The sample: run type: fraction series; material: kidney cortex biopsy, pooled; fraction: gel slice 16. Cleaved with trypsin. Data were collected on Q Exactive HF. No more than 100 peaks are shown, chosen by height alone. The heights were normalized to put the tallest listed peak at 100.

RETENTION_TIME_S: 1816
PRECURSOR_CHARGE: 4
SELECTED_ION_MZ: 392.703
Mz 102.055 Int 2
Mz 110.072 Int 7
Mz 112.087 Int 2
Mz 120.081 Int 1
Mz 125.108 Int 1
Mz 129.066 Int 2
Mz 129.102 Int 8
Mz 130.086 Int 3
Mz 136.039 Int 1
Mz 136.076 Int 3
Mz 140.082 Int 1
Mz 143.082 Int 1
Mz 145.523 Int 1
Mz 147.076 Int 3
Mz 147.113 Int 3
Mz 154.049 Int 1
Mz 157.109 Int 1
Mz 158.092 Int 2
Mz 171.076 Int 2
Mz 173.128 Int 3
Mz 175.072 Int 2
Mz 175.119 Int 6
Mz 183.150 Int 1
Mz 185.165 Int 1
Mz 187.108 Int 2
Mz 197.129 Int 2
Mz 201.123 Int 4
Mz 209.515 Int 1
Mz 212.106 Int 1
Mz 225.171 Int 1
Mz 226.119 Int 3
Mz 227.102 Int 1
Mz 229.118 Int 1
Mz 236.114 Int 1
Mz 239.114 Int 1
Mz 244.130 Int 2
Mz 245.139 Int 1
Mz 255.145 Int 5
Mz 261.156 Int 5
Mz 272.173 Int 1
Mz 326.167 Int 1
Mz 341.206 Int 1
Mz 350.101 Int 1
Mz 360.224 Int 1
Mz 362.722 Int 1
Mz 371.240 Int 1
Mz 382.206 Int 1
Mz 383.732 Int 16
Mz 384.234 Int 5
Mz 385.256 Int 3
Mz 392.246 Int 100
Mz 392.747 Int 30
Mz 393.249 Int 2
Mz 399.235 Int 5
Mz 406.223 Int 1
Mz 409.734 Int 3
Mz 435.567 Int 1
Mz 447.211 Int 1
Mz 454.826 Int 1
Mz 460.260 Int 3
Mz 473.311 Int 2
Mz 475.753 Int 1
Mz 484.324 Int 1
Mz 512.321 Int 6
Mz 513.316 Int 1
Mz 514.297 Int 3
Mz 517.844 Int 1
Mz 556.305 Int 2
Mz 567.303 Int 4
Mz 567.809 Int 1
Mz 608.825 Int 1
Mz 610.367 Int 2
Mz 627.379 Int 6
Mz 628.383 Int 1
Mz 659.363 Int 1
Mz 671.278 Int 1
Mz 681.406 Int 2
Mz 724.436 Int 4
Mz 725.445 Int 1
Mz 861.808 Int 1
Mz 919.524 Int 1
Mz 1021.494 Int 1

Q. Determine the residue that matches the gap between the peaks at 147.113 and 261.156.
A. The gap equals 114.043 and corresponds to asparagine (N), which has a residue mass of 114.043.

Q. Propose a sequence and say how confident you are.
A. LSSM[Oxidation]DVTHAHLVNK
Estimated confidence: firm

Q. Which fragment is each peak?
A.
Imm-H: 110.07
y1-H2O: 129.10
y1-NH3: 130.09
y1: 147.11
a2: 173.13
b2: 201.12
y2-NH3: 244.13
y2: 261.16
y6²⁺: 341.21
int SM[Oxidation]D: 350.10
y3: 360.22
y7²⁺: 409.73
int THAH: 447.21
y8²⁺: 460.26
y4: 473.31
y10²⁺: 567.30
y10²⁺+i: 567.81
y5: 610.37
y6: 681.41

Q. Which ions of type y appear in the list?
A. y1, y2, y3, y4, y5, y6, y7, y8 and y10.